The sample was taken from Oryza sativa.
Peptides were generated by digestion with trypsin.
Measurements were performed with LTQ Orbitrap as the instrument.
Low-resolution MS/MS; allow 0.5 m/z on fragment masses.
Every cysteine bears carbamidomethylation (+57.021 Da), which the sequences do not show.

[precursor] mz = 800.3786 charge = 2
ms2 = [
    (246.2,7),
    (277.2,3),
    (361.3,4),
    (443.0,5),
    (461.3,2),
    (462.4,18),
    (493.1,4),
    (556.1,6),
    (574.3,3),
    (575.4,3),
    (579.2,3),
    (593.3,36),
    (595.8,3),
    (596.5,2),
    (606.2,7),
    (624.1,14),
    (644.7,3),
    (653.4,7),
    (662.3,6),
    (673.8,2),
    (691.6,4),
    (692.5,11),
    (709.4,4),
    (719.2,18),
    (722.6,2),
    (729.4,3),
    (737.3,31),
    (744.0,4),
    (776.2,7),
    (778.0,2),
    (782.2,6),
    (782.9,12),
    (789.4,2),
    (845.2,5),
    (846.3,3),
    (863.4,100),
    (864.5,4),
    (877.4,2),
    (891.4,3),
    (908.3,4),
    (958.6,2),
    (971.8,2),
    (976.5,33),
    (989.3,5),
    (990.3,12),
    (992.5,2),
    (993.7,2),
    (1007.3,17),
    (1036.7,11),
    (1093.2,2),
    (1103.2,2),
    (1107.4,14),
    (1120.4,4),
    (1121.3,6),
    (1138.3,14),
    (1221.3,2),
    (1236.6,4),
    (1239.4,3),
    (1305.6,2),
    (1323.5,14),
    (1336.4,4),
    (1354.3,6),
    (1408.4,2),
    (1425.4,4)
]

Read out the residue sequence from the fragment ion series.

Charge 2+ and m/z 800.3786 put the neutral mass of the precursor at 1598.743 Da.

The y ladder begins at 19.018 (water plus a proton) and is read from the C-terminus:
y2 246.2: +227.2 = a gap that fits A + R, or K/Q + V, or L/I + N (order open)
y4 462.4: +216.2 = a gap that fits D + T, or E + S (order open)
y5 593.3: +130.9 = M
y6 692.5: +99.2 = V
y8 863.4: +170.9 = a gap that fits G + N (order open)
y9 976.5: +113.1 = L/I
y10 1107.4: +130.9 = M
y11 1236.6: +129.2 = E
y12 1323.5: +86.9 = S
Delta (MH+ - last y): 276.2 = a gap that fits E + F, or E + M(+15.99), or L/I + Y (order open)

b ladder, starting at 1.007 for a proton, read from the N-terminus:
b2 277.2: +276.2 = a gap that fits E + F, or E + M(+15.99), or L/I + Y (order open)
b4 493.1: +215.9 = a gap that fits D + T, or E + S (order open)
b5 624.1: +131.0 = M
b6 737.3: +113.2 = L/I
b8 908.3: +171.0 = a gap that fits G + N (order open)
b9 1007.3: +99.0 = V
b10 1138.3: +131.0 = M
b11 1239.4: +101.1 = T
b ion 1425.4: +186.0 = a gap that fits W, or A + D, or E + G, or S + V (order open)
MH+ - H2O - last b ion: 156.3 = R

b 1239.4 plus y 246.2 differs from the neutral mass plus two protons by 115.2 = D
b 1425.4 plus y 246.2 differs from the neutral mass plus two protons by 70.8 = A

So far the sequence reads <gap 276.2>SEML<gap 171.0>VMTDAR, with masses in place of the unread parts. L = Leu or Ile.

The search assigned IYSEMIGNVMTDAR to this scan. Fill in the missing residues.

Gap 276.2 -> IY (276.147)
Gap 171.0 -> GN (171.064)
The peptide's calculated mass is 1598.743 Da.

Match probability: 99%
Labelled peaks: 246.2 (y(2)) | 462.4 (y(4)) | 593.3 (y(5)) | 692.5 (y(6)) | 863.4 (y(8)) | 976.5 (y(9)) | 1107.4 (y(10)) | 1236.6 (y(11)) | 1323.5 (y(12)) | 662.3 (y(12)(2+)) | 744.0 (y(13)(2+)) | 277.2 (b(2)) | 493.1 (b(4)) | 624.1 (b(5)) | 737.3 (b(6)) | 908.3 (b(8)) | 1007.3 (b(9)) | 1138.3 (b(10)) | 1239.4 (b(11)) | 1425.4 (b(13)) | 845.2 (y(8)-18) | 1305.6 (y(12)-18) | 606.2 (b(5)-18) | 719.2 (b(6)-18) | 776.2 (b(7)-18) | 891.4 (b(8)-17) | 989.3 (b(9)-18) | 990.3 (b(9)-17) | 1120.4 (b(10)-18) | 1121.3 (b(10)-17) | 1221.3 (b(11)-18) | 1336.4 (b(12)-18) | 709.4 (a(6)) | 864.5 (y(8) 13C)